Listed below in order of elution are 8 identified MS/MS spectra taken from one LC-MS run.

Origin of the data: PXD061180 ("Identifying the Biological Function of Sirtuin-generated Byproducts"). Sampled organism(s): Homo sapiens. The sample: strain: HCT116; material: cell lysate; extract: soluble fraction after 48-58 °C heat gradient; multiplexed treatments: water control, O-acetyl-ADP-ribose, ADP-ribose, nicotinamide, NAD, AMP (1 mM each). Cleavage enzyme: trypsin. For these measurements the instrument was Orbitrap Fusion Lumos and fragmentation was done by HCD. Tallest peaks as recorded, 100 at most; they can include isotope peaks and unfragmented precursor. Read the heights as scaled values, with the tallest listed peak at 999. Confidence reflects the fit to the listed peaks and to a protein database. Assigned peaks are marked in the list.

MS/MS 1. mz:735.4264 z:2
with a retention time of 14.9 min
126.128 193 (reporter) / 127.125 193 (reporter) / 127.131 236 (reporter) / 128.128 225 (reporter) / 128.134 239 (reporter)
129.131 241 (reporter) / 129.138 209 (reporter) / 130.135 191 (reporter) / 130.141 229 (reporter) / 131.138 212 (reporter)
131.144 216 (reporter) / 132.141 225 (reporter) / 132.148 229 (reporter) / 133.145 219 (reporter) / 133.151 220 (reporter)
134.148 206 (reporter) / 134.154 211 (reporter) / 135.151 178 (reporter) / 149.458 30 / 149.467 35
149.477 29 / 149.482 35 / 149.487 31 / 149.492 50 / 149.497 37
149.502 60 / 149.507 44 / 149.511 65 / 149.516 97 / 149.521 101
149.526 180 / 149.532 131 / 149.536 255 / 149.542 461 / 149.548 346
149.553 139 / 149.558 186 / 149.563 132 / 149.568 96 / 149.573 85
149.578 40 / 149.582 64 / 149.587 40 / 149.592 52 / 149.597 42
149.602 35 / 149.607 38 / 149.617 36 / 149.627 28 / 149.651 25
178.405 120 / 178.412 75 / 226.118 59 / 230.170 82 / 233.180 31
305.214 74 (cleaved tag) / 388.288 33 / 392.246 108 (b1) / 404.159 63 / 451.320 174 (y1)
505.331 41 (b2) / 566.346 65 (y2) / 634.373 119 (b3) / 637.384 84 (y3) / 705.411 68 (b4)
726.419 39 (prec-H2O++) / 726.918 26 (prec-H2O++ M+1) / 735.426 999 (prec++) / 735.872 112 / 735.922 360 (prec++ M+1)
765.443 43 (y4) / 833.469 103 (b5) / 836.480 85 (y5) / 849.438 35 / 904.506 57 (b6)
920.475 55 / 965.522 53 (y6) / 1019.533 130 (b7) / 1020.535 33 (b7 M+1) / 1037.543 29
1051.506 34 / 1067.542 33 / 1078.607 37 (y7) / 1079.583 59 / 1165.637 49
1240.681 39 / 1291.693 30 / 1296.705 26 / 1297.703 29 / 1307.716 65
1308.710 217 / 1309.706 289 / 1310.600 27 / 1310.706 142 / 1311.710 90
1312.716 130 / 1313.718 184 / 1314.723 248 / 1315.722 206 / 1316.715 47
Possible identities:
1) [TMTpro]-SLEAQADK[TMTpro] - 99%
Modified residues: a TMTpro tag on the N-terminus and a TMTpro tag on K8 | Monoisotopic mass: 1468.8383 Da | Share of listed intensity explained: 54%

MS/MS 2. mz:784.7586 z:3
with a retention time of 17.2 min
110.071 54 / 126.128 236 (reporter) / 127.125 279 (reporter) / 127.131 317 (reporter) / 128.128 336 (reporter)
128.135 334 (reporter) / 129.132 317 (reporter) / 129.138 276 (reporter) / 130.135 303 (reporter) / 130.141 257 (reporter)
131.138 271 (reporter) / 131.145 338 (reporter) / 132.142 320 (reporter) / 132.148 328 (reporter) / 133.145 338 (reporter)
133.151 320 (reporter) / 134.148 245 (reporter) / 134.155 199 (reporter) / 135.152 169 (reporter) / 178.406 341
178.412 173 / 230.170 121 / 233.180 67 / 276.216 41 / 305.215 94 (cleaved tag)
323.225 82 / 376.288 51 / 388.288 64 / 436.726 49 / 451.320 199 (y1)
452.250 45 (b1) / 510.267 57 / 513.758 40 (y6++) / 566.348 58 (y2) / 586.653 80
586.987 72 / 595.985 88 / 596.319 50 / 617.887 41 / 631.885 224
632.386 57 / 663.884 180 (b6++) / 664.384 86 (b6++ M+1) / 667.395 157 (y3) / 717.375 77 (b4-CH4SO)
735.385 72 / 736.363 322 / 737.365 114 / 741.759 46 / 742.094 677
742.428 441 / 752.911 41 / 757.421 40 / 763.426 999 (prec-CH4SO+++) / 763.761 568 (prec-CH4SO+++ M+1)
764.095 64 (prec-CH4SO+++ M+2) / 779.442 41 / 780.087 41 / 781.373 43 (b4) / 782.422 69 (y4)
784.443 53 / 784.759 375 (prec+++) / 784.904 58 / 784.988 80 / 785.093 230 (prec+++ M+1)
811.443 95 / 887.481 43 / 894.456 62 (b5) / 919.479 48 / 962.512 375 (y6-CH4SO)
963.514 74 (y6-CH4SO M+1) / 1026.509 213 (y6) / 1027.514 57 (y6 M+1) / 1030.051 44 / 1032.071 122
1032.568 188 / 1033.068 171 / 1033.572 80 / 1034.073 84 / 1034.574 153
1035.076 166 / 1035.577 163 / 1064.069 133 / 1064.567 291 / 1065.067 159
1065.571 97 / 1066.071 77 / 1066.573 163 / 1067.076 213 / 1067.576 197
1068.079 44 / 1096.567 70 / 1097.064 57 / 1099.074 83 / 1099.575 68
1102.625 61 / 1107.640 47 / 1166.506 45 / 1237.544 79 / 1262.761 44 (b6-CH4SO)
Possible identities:
1) [TMTpro]-M[Oxidation]AEELK[TMTpro]PM[Oxidation]DTDK[TMTpro] - 90%
Modified residues: a TMTpro tag on the N-terminus, oxidation on M1, a TMTpro tag on K6, oxidation on M8 and a TMTpro tag on K12 | Monoisotopic mass: 2351.2534 Da | Share of listed intensity explained: 57%

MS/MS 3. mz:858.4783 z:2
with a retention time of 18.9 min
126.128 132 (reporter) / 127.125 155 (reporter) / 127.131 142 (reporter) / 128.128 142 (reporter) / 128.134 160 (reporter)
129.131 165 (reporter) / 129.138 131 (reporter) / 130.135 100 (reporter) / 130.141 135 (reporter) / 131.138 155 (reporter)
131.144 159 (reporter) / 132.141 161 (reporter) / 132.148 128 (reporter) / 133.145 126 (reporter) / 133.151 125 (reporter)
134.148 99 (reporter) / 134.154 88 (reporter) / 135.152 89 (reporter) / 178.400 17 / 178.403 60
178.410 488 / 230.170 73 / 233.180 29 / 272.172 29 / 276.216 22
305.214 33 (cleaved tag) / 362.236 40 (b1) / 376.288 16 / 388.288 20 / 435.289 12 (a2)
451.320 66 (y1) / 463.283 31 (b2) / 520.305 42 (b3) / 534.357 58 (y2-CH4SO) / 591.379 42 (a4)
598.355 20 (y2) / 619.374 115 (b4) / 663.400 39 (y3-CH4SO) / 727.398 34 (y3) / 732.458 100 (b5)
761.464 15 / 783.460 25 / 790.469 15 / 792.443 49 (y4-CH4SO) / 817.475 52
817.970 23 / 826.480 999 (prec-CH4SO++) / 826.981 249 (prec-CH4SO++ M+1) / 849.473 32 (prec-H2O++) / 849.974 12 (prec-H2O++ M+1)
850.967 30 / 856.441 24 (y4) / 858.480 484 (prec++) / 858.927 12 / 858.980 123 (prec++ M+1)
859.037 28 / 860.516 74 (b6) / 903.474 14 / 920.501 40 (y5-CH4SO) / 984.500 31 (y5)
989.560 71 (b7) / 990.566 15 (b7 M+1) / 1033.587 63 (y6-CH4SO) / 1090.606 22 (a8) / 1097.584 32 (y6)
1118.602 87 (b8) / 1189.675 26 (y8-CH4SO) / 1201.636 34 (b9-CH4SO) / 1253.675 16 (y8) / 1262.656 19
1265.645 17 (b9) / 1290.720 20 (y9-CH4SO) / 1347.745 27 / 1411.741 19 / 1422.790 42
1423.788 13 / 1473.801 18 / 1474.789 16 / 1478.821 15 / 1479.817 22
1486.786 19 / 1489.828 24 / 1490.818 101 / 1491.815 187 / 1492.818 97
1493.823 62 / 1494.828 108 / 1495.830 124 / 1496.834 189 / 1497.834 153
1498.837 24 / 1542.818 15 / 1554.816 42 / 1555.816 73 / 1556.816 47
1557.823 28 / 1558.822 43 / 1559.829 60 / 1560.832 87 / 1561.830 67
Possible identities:
1) [TMTpro]-GTGVLQEEM[Oxidation]K[TMTpro] - 99%
Modified residues: a TMTpro tag on the N-terminus, oxidation on M9 and a TMTpro tag on K10 | Monoisotopic mass: 1714.9421 Da | Share of listed intensity explained: 67%

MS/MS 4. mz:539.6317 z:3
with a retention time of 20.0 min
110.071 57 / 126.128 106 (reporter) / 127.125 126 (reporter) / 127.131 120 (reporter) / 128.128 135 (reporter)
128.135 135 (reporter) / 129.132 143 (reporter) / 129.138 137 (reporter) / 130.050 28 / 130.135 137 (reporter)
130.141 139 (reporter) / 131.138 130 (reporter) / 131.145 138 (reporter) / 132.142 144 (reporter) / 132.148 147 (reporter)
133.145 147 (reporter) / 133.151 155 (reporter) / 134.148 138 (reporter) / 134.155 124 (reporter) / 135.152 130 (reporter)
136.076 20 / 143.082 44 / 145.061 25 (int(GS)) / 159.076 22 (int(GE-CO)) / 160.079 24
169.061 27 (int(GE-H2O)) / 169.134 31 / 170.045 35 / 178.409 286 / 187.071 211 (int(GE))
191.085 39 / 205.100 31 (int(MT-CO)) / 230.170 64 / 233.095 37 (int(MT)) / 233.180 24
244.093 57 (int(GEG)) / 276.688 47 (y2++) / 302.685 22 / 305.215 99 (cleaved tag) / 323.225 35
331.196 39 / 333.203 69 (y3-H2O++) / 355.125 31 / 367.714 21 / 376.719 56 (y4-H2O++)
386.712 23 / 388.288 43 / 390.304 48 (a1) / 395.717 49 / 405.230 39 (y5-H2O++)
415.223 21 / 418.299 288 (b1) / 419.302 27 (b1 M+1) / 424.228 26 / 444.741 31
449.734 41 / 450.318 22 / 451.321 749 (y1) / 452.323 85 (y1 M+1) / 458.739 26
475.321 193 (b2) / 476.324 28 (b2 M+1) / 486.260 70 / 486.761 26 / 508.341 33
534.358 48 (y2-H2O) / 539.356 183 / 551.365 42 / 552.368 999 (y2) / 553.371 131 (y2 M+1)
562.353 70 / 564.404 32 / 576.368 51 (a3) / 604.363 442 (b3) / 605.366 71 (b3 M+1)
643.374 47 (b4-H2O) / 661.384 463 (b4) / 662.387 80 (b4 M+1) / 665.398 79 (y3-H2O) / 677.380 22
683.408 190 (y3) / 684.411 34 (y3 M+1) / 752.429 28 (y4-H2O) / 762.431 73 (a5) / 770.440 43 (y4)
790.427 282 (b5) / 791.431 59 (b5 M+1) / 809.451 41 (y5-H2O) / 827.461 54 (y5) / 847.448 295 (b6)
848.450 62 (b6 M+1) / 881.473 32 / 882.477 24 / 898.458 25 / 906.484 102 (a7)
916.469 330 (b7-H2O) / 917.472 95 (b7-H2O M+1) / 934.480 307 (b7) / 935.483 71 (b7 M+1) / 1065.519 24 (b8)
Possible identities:
1) [TMTpro]-LGEGEGSMTK[TMTpro] - 99%
Modified residues: a TMTpro tag on the N-terminus and a TMTpro tag on K10 | Monoisotopic mass: 1615.8737 Da | Share of listed intensity explained: 85%

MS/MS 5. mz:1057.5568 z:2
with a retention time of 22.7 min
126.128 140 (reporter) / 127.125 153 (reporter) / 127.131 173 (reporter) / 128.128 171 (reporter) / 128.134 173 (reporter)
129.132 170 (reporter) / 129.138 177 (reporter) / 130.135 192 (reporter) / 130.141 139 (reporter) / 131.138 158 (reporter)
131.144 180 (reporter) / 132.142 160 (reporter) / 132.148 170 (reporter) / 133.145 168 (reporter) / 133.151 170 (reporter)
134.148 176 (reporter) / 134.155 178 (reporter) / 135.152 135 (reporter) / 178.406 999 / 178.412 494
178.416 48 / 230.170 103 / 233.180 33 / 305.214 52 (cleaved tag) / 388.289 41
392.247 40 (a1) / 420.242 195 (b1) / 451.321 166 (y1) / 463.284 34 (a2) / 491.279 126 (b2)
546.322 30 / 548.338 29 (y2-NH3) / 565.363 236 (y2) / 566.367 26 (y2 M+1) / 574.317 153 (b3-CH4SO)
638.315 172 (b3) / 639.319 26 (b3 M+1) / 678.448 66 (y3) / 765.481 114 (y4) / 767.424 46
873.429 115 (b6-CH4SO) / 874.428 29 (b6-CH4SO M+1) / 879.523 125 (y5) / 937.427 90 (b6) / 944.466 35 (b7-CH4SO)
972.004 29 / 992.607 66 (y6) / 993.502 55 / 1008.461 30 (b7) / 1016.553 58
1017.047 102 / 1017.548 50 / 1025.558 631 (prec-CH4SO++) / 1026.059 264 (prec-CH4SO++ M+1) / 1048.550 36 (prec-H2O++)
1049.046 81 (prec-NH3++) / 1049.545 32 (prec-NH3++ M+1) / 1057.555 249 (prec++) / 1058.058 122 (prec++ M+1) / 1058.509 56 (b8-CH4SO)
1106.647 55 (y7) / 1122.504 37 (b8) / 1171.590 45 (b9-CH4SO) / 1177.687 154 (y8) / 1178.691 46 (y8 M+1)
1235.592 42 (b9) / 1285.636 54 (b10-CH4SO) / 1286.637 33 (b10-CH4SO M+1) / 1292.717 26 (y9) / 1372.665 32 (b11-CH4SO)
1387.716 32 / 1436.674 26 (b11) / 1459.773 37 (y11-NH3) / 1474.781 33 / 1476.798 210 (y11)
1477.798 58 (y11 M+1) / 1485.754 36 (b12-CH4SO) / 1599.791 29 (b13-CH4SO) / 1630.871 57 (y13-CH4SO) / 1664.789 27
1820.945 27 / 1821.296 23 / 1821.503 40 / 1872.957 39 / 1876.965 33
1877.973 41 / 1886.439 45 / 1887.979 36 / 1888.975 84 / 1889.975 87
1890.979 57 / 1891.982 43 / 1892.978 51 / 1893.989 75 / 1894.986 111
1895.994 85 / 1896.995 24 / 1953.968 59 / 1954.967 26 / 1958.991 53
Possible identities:
1) [TMTpro]-DAM[Oxidation]PSDANLNSINK[TMTpro] - 99%
Modified residues: a TMTpro tag on the N-terminus, oxidation on M3 and a TMTpro tag on K14 | Monoisotopic mass: 2113.0971 Da | Share of listed intensity explained: 70%

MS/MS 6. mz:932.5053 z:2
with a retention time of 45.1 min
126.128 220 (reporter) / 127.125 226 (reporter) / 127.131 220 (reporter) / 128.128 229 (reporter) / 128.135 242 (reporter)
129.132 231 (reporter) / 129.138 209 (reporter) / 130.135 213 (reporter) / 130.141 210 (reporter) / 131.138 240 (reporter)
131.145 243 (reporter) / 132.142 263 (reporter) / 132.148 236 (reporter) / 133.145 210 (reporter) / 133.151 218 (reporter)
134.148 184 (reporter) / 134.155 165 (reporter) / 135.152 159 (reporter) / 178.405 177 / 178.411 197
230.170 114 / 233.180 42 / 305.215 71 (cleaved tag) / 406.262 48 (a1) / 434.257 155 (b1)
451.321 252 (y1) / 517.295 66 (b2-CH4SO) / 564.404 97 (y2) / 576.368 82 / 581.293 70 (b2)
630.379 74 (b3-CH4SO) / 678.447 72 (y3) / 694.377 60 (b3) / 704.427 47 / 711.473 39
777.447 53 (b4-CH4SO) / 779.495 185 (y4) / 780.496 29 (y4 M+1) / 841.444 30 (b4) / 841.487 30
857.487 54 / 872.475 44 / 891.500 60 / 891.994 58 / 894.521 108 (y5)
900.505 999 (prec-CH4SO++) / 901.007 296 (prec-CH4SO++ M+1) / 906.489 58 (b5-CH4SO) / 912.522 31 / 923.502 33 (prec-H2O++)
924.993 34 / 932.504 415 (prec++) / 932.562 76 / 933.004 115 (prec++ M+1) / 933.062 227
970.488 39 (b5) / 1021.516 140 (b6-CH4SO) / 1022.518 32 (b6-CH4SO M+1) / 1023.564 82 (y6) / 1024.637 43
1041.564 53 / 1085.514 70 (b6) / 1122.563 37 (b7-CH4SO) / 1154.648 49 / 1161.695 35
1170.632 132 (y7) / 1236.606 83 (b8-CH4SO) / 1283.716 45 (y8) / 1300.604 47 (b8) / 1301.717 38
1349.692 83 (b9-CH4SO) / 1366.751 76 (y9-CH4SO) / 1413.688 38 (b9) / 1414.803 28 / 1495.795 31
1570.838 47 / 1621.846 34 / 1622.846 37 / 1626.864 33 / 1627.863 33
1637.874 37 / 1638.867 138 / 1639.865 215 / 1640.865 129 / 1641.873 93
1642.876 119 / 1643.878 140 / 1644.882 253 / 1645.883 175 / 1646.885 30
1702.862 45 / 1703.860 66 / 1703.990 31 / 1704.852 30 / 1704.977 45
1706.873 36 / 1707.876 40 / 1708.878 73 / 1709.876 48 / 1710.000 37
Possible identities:
1) [TMTpro]-EM[Oxidation]IFEDTNLK[TMTpro] - 99%
Modified residues: a TMTpro tag on the N-terminus, oxidation on M2 and a TMTpro tag on K10 | Monoisotopic mass: 1862.9945 Da | Share of listed intensity explained: 70%

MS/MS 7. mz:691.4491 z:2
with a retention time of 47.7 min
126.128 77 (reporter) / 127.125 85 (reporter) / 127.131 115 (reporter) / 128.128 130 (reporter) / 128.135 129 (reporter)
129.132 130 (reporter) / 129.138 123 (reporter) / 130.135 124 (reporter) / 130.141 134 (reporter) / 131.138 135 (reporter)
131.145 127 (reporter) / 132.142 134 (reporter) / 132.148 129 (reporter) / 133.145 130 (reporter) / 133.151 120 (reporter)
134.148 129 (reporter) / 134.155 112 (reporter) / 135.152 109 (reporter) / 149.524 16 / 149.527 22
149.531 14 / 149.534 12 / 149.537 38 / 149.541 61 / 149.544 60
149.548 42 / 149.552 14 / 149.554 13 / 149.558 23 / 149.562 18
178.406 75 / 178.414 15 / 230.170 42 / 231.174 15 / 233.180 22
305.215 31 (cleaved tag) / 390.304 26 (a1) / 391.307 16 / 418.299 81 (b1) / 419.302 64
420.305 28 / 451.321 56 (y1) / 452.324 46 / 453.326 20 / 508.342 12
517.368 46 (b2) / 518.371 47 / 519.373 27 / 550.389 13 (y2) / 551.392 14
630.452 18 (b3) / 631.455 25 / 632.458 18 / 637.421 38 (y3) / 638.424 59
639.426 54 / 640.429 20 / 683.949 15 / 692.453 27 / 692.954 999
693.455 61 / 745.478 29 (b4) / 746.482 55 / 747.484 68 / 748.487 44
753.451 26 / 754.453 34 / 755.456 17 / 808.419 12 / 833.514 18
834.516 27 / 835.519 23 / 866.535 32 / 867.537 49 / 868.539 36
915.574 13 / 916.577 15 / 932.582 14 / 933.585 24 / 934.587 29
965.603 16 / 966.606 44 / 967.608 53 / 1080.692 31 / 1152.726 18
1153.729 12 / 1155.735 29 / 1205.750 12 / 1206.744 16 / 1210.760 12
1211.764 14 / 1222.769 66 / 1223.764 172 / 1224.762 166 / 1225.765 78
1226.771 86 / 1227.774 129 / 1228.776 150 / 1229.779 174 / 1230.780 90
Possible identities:
1) [TMTpro]-LVLDSVK[TMTpro] - 90%
Modified residues: a TMTpro tag on the N-terminus and a TMTpro tag on K7 | Monoisotopic mass: 1380.8837 Da | Share of listed intensity explained: 39%

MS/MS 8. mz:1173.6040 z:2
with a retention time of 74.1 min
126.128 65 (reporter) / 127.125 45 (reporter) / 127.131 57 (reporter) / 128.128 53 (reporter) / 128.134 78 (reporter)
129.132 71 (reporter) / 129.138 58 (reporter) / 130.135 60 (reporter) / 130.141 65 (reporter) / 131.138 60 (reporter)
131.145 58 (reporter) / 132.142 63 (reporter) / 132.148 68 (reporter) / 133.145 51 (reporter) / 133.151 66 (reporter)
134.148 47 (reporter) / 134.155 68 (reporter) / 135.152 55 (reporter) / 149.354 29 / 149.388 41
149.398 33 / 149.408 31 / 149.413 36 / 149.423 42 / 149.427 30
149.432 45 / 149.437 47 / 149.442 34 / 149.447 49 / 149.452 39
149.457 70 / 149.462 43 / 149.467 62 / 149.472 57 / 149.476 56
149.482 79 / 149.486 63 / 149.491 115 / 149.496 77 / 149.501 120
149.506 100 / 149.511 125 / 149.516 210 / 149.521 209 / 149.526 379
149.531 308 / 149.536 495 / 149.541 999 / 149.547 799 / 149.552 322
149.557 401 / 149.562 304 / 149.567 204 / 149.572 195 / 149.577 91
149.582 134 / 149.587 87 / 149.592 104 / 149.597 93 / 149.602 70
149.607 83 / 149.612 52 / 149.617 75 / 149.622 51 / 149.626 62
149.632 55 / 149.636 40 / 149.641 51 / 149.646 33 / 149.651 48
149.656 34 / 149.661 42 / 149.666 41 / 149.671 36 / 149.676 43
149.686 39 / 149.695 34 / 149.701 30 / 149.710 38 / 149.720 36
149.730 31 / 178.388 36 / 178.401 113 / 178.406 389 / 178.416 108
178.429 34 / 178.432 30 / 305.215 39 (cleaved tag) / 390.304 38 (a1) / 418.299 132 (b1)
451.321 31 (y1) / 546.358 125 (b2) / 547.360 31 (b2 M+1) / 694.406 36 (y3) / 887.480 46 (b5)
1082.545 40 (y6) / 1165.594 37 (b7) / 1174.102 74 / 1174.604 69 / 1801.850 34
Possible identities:
1) [TMTpro]-IQPEDMFVC[Carbamidomethyl]DINEK[TMTpro] - 90%
Modified residues: a TMTpro tag on the N-terminus, carbamidomethylation on C9 and a TMTpro tag on K14 | Monoisotopic mass: 2345.1893 Da | Share of listed intensity explained: 16%